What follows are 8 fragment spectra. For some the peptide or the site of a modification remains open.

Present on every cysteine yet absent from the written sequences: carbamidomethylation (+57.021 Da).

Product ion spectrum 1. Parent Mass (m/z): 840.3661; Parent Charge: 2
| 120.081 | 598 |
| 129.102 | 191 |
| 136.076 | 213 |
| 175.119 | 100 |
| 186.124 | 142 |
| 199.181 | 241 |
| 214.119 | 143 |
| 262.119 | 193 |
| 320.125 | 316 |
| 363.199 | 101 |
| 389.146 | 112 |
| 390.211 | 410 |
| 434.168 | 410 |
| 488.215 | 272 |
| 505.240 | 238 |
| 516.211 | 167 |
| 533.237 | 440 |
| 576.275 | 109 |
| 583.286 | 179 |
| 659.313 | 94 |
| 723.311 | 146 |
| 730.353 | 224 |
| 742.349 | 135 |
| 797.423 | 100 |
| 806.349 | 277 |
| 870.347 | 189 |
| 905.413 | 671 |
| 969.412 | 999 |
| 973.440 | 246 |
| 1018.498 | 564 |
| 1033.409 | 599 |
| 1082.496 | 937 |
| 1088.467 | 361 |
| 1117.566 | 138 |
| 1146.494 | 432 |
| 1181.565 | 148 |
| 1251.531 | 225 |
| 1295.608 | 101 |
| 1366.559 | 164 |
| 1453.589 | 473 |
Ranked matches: {"DGFNVIYM[+15.9949]M[+15.9949]ADSGAR isolated at M+1": "confident"}
Bond coverage: 10 of 14
Annotation: 969.412 y9-64, 1082.496 y10-64, 1033.409 y9, 120.081 imm F, 533.237 b5, 1146.494 y10, 390.211 y4, 434.168 b4, 320.125 b3, 806.349 y8-64, 488.215 y5-17, 505.240 y5, 136.076 imm Y, 870.347 y8, 516.211 b5-17, 1181.565 y11-64, 723.311 y7, 576.275 y6, 1295.608 y12-64, 175.119 y1, 659.313 y7-64

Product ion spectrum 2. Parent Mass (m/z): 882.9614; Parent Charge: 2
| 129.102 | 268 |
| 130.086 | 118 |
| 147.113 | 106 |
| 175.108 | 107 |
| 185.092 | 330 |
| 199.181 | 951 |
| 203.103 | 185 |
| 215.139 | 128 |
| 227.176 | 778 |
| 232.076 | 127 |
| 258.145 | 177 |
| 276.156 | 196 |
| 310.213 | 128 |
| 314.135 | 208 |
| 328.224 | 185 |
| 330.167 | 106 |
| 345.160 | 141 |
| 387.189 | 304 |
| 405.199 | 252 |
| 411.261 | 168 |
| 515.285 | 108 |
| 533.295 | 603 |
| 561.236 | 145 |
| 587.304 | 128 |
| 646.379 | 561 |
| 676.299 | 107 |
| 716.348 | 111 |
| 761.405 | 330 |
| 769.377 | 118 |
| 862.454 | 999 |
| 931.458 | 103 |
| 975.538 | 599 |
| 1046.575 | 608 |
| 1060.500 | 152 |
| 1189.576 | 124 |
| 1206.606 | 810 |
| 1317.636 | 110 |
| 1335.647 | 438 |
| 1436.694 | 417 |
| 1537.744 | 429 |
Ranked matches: {"LLTTECAITDIKEEK isolated at M+1": "confident"}
Bond coverage: 13 of 14
Annotation: 862.454 y7, 199.181 a2, 1206.606 y10, 227.176 b2, 1046.575 y9, 533.295 y4, 975.538 y8, 646.379 y5, 1335.647 y11, 1537.744 y13, 1436.694 y12, 761.405 y6, 185.092 int TT-18, 387.189 y3-18, 129.102 y1-18, 405.199 y3, 276.156 y2, 328.224 b3, 203.103 int TT, 258.145 y2-18, 411.261 b4-18, 345.160 int CAI, 215.139 int LT, 310.213 b3-18, 232.076 int CA, 1189.576 y10-17, 130.086 y1-17, 769.377 y13(2+), 1317.636 y11-18, 515.285 y4-18, 175.108 int TT-28, 147.113 y1, 330.167 int ITD

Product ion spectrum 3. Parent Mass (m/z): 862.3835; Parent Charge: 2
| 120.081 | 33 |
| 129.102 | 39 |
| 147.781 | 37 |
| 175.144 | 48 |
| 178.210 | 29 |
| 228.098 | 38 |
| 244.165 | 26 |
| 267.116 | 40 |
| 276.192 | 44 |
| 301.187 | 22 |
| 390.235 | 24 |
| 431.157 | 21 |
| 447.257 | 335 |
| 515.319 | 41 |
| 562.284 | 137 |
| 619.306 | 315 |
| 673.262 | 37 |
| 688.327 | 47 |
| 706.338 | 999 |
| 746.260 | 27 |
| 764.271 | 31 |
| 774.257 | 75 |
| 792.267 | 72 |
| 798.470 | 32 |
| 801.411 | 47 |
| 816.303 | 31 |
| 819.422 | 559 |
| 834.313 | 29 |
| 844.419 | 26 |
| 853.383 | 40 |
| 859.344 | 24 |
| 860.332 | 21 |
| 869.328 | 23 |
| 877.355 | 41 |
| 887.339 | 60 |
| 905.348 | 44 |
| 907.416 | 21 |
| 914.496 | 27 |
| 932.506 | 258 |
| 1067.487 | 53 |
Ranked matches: no reliable match

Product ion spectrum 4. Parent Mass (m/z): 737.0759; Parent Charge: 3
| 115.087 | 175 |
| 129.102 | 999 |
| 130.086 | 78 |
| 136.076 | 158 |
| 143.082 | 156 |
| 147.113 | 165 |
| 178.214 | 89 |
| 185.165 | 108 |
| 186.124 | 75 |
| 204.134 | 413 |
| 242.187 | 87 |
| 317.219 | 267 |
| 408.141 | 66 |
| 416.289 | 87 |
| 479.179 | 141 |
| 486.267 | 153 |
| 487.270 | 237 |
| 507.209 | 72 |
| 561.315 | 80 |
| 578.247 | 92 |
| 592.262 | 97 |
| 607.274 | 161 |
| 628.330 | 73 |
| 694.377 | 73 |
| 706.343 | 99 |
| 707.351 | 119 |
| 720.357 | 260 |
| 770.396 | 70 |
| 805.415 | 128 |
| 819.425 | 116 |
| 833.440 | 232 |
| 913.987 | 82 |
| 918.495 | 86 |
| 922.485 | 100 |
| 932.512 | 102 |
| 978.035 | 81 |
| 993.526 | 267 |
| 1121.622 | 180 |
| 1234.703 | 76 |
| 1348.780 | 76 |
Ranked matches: {"[+42.0106]-VLKDEYALIKADLYDVIGK isolated at M+1": "confident"}
Bond coverage: 9 of 18
Annotation: 129.102 y1-18, 204.134 y2, 317.219 y3, 993.526 y9, 1121.622 y10, 147.113 y1, 136.076 imm Y, 479.179 int DEYA, 922.485 y8, 416.289 y4, 561.315 y10(2+), 130.086 y1-17, 1234.703 y11, 186.124 y2-18, 694.377 y6, 507.209 int DLYD, 408.141 int DEY

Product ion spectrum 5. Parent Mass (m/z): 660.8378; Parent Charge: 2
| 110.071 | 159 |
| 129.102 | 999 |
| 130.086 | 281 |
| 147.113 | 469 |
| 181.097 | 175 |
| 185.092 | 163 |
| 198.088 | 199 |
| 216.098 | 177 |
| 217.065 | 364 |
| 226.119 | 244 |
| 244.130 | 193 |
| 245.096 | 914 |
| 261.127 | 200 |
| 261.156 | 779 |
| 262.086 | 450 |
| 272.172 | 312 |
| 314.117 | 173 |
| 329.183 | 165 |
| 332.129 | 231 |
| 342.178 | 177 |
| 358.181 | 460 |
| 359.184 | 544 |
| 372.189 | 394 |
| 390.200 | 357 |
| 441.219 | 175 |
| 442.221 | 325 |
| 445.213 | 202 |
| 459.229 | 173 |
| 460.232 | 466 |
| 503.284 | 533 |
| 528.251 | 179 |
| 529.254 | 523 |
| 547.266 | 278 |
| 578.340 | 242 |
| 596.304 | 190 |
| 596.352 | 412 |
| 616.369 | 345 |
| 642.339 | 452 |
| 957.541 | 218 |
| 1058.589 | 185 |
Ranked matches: {"M[+15.9949]NTNNLLLENK isolated at M+1": "confident"}
Bond coverage: 7 of 10
Annotation: 129.102 y1-18, 261.156 y2, 503.284 y4, 147.113 y1, 262.086 b2, 372.189 y3-18, 390.200 y3, 616.369 y5, 130.086 y1-17, 957.541 y8, 198.088 b2-64, 244.130 y2-17, 1058.589 y9, 342.178 int NNL

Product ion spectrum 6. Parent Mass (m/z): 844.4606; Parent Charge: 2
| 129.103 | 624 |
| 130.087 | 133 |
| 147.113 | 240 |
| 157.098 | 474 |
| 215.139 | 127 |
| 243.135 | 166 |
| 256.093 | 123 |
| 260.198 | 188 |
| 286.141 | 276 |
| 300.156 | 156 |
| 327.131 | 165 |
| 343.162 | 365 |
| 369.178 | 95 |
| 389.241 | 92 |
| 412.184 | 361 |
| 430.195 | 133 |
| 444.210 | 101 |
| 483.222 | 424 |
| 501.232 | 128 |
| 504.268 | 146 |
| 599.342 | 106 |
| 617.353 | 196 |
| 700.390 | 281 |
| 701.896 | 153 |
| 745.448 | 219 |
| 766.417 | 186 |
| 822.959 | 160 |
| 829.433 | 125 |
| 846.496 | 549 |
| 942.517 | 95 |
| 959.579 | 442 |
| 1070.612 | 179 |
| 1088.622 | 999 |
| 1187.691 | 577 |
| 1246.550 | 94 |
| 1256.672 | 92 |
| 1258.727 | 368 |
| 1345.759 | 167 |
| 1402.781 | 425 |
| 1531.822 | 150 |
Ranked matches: {"[+42.0106]-LEGSAVEITKLDEIK isolated at M+1": "confident"}
Bond coverage: 14 of 14
Annotation: 1088.622 y9, 129.103 y1-18, 1187.691 y10, 846.496 y7, 959.579 y8, 1402.781 y13, 1258.727 y11, 147.113 y1, 745.448 y6, 617.353 y5, 260.198 y2, 766.417 y14(2+), 1345.759 y12, 243.135 int EI, 300.156 int AVE, 701.896 y13(2+), 1531.822 y14, 504.268 y4, 130.087 y1-17, 215.139 int IT, 599.342 y5-18, 389.241 y3

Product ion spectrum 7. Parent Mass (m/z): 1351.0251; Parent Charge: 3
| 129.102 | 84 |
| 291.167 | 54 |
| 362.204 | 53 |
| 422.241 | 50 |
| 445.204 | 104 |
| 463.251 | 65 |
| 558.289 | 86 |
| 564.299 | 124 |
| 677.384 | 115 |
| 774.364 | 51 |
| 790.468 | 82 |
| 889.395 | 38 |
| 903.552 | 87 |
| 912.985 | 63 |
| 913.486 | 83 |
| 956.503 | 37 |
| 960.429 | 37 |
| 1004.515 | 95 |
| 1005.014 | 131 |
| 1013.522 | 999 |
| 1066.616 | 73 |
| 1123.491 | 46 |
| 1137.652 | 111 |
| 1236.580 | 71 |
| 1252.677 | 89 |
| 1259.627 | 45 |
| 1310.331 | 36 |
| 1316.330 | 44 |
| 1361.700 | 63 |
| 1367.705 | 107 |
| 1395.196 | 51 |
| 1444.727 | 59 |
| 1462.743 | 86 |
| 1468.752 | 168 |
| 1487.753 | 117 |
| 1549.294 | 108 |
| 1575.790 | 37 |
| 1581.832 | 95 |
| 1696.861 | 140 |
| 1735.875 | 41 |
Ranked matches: {"N[+0.9840]ISELINLGDQEEILTIKN[+0.9840]SKDLTDDAYLLLTTASGK": "unlikely", "N[+0.9840]ISELIN[+0.9840]LGDQEEILTIKNSKDLTDDAYLLLTTASGK": "unlikely", "N[+0.9840]ISELINLGDQEEILTIKNSKDLTDDAYLLLTTASGK isolated at M+1": "unlikely"}
Annotation for the leading candidate: 1468.752 y14, 1696.861 y16, 1005.014 y19-18(2+), 564.299 y6, 677.384 y7, 1137.652 y11, 1367.705 y13, 1581.832 y15, 1252.677 y12, 903.552 y9, 129.102 y1-18, 913.486 y17(2+) 13C, 790.468 y8, 1066.616 y10, 463.251 y5, 912.985 y17(2+), 291.167 y3, 362.204 y4, 1735.875 b31-17(2+), 956.503 y18(2+)

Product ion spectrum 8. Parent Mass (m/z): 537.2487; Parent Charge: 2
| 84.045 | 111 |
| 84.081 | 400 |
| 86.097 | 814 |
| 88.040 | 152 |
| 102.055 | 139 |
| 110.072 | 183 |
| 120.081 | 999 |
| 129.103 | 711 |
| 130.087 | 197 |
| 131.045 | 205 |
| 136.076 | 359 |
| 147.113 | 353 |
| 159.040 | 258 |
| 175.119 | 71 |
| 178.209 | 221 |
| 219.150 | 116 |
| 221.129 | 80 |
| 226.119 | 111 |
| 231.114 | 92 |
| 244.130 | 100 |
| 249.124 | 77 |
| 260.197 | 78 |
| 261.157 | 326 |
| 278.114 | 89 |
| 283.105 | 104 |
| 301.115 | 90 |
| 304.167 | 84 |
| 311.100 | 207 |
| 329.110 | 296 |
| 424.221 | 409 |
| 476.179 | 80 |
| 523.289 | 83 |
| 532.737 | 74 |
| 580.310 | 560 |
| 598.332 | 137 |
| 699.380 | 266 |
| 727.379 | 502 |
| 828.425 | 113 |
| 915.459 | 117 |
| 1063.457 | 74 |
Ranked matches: {"[+42.0106]-DSTFGVYNK isolated at M+1": "probable"}
Bond coverage: 8 of 8
Annotation: 120.081 imm F, 129.103 y1-18, 580.310 y5, 727.379 y6, 424.221 y3, 84.081 imm K-17, 136.076 imm Y, 147.113 y1, 261.157 y2, 130.087 y1-17, 88.040 imm D, 915.459 y8, 828.425 y7, 244.130 y2-17, 231.114 int TF-18, 278.114 int YN, 304.167 int FGV, 523.289 y4, 221.129 int TF-28, 249.124 int TF

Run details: Material from Borreliella burgdorferi was analysed. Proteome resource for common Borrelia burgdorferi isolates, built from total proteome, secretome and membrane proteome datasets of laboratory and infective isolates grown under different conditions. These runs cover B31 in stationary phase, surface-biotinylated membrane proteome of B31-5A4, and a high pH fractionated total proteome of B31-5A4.